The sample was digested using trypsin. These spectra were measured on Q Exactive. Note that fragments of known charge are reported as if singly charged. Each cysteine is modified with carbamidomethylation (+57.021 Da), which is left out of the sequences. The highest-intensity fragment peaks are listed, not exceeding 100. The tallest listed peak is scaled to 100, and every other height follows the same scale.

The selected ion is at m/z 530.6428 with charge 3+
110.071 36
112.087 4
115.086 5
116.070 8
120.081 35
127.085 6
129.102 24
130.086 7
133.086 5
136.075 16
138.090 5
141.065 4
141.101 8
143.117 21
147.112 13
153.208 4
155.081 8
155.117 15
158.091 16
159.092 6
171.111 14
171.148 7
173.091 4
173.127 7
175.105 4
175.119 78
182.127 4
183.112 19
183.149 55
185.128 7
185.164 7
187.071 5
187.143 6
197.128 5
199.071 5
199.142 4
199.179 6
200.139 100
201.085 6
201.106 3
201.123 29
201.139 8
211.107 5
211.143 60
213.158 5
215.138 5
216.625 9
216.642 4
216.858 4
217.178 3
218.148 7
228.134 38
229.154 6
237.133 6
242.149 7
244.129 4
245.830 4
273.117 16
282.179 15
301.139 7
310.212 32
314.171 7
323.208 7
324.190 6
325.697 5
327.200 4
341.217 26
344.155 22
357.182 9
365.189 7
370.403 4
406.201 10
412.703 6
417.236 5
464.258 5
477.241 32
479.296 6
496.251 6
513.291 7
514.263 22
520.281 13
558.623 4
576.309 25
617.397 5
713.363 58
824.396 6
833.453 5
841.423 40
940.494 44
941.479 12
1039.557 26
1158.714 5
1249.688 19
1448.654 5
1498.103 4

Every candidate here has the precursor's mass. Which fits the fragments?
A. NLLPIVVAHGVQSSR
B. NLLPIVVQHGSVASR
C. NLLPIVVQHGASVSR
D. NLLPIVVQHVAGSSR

Select D (NLLPIVVQHVAGSSR). Matching the b and y ions to the spectrum gives 11 for A, 11 for B, 11 for C and 13 for D.

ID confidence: secure
Identified fragments: 110.071 -> imm. H, 112.087 -> imm. R-NH3, 143.117 -> int. VA-CO, 158.091 -> y(1)-NH3, 171.111 -> int. VA, 171.148 -> int. VV-CO, 175.119 -> y(1), 183.149 -> int. LP-CO, 185.164 -> int. IV-CO, 199.142 -> int. VV, 200.139 -> a(2), 211.107 -> b(2)-NH3, 211.143 -> int. LP, 213.158 -> int. IV, 228.134 -> b(2), 237.133 -> int. HV, 310.212 -> int. PIV, 323.208 -> b(3)-H2O, 324.190 -> b(3)-NH3, 327.200 -> int. VVQ, 341.217 -> b(3), 357.182 -> y(7)^2+, 365.189 -> int. VQH, 406.201 -> y(4), 412.703 -> y(8)-NH3^2+, 417.236 -> y(12)^3+, 464.258 -> int. VVQH, 477.241 -> y(5), 520.281 -> y(10)^2+, 576.309 -> y(6), 713.363 -> y(7), 824.396 -> y(8)-NH3, 841.423 -> y(8), 940.494 -> y(9), 1039.557 -> y(10), 1249.688 -> y(12)